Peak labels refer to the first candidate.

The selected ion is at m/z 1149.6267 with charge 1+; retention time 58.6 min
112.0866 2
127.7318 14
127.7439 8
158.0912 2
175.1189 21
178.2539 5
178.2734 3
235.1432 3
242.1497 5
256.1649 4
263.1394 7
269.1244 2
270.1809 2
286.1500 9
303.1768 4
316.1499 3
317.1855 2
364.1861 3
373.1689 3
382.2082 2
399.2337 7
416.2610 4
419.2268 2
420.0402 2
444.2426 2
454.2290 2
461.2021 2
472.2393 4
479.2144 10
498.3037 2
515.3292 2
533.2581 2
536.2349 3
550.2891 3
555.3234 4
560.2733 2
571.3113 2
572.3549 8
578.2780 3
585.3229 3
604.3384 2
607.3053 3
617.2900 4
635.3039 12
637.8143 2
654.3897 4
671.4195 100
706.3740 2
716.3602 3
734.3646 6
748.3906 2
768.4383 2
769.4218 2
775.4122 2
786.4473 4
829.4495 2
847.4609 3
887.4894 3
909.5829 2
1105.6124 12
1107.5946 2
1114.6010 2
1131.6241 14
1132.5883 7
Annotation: y1 = 175.1189 | y2 = 303.1768 | y3 = 416.2610 | y4 = 515.3292 | y5 = 572.3549 | y6 = 671.4195 | y7 = 786.4473 | y8 = 887.4894 | b2 = 263.1394 | b3 = 364.1861 | b4 = 479.2144 | b5 = 578.2780 | b6 = 635.3039 | b7 = 734.3646 | b8 = 847.4609 | y5-17 = 555.3234 | y6-17 = 654.3897 | y7-18 = 768.4383 | y7-17 = 769.4218 | b5-18 = 560.2733 | b6-18 = 617.2900 | b7-18 = 716.3602 | b8-18 = 829.4495 | a2 = 235.1432 | a5 = 550.2891 | a6 = 607.3053 | a7 = 706.3740 | precursor-18 = 1131.6241 | precursor-17 = 1132.5883 | int LQ = 242.1497 | int VGV = 256.1649 | int GVL = 270.1809 | int VTD = 316.1499 | int TDVG = 373.1689 | R-17 immonium = 112.0866
Leading candidate: YVTDVGVLQR
Posterior probability: 99%
Formula: C51H84N14O16
Calculated mass: 1148.6190 Da
Precursor error: +0.4 ppm
Explained intensity: 72%
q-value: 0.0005
Residues the ladder does not order: Y1-V2

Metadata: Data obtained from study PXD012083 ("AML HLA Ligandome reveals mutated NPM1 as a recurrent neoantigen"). This sample is of Homo sapiens origin. The peptides were analyzed without enzymatic digestion. Fragmentation by HCD.